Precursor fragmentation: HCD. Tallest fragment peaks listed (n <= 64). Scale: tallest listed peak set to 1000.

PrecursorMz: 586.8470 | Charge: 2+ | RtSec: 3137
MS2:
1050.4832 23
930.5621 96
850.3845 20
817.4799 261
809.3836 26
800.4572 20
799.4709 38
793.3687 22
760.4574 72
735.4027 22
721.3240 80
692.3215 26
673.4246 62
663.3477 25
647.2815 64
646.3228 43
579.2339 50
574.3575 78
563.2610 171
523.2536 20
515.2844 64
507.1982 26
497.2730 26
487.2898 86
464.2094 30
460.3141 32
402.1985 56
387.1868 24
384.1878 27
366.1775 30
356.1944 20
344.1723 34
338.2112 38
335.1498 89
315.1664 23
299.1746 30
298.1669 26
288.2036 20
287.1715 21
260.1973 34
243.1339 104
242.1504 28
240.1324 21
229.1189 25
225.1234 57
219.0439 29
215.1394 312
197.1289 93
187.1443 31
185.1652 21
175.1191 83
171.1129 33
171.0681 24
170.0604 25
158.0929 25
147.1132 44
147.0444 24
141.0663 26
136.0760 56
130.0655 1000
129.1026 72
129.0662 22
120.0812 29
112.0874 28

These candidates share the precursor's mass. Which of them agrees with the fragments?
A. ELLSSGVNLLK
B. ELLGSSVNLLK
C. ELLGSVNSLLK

C: ELLGSVNSLLK.

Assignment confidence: near certain, 99%
Interpreted peaks: [(129.10, "y1-H2O"), (147.11, "y1"), (215.14, "a2"), (225.12, "b2-H2O"), (243.13, "b2"), (260.20, "y2"), (315.17, "int NSL"), (338.21, "b3-H2O"), (460.31, "y4"), (574.36, "y5"), (673.42, "y6"), (760.46, "y7"), (799.47, "y8-H2O"), (800.46, "y8-NH3"), (817.48, "y8"), (930.56, "y9")]